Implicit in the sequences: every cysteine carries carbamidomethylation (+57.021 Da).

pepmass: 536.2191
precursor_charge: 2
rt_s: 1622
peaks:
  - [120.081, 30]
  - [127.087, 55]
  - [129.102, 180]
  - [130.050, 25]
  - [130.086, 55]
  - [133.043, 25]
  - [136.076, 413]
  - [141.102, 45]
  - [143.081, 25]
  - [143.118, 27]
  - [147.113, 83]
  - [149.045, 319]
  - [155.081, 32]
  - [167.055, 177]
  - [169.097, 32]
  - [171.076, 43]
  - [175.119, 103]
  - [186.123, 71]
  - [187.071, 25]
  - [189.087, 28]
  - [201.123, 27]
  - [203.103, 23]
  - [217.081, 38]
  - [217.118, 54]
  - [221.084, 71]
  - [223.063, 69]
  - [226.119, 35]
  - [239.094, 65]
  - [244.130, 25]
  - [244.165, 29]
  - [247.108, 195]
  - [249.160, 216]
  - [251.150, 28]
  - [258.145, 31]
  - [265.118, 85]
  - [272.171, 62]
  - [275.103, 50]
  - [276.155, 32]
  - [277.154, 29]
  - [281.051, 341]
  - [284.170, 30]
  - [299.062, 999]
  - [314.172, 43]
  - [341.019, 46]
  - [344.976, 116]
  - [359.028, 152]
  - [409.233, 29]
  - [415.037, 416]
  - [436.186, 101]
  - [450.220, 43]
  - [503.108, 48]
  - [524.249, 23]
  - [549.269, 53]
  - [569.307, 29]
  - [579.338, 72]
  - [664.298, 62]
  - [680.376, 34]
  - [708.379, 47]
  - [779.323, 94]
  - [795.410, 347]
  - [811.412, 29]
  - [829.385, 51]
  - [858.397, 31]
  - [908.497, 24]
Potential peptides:
1) EYDDLCEK | firm
PTMs: only the fixed ones
Formula: C44H66N10O19S
Precursor error: +0.9 ppm
Bond coverage: 6 of 7
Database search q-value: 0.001
Precursor neutral mass: 1070.424 Da
Residues the ladder does not order: E1-Y2
Interpreted peaks:
m/z 129.10: y1-H2O
m/z 130.09: y1-NH3
m/z 133.04: immonium C(cam)
m/z 136.08: immonium Y
m/z 147.11: y1
m/z 258.15: y2-H2O
m/z 265.12: a2
m/z 275.10: b2-H2O
m/z 276.16: y2
m/z 436.19: y3
m/z 549.27: y4
m/z 664.30: y5
m/z 779.32: y6

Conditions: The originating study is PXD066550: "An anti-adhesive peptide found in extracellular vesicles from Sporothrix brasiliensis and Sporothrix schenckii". The sample was taken from Sporothrix sp. The digesting enzyme was trypsin. Tandem mass spectra were obtained on Orbitrap Exploris 480 by means of HCD fragmentation.